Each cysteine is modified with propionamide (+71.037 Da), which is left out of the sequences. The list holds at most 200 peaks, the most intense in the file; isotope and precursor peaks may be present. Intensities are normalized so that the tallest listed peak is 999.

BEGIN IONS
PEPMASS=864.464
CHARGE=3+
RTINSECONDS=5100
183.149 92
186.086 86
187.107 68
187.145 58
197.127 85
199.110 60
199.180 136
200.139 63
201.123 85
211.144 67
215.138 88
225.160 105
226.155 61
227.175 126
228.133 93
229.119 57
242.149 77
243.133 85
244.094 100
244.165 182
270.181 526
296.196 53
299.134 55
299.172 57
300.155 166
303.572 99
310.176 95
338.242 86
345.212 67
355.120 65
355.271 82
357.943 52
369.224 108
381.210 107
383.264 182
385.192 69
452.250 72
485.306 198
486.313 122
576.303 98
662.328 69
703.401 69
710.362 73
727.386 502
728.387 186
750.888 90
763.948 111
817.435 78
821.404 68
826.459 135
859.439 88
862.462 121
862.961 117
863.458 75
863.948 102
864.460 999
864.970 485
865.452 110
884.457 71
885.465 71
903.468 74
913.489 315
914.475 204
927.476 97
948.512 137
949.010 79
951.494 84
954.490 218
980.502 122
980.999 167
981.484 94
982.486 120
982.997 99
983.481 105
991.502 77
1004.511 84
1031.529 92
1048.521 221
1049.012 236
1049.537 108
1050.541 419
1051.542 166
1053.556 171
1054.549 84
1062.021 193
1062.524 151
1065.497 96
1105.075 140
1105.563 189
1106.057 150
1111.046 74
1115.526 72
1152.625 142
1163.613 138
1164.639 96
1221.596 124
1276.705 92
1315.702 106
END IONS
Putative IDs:
  GVLLLDQEGGFWLIHSVPNFPPR (confidence 99%)
Modified residues: none | Molecular formula: C123H183N31O31 | Intensity explained: 37% | Cleavages seen: 11 of 22 | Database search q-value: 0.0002 | From protein: Deoxyribonuclease-2-alpha (DNASE2, P56541) | Protein positions: 119-141
Identified fragments:
244.094,internal EGG
270.181,b3
355.271,a4
369.224,y3
383.264,b4
710.362,y6-NH3
727.386,y6
728.387,y6 isotope
826.459,y7
862.462,y15++
862.961,y15++ isotope
863.458,y15++ 2nd isotope
864.460,prec+++
913.489,y8
982.486,y17-NH3++
1048.521,y18++
1050.541,y9
1051.542,y9 isotope
1105.075,y19++
1163.613,y10
1276.705,y11

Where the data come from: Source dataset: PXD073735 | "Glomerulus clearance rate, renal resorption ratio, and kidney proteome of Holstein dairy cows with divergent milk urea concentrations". The specimen is from Bos taurus. Experimental condition: strain: German Holstein; material: kidney cortex and medulla; medium: total mixed ration, 15% crude protein. Digestion: trypsin. Recorded on Q Exactive HF.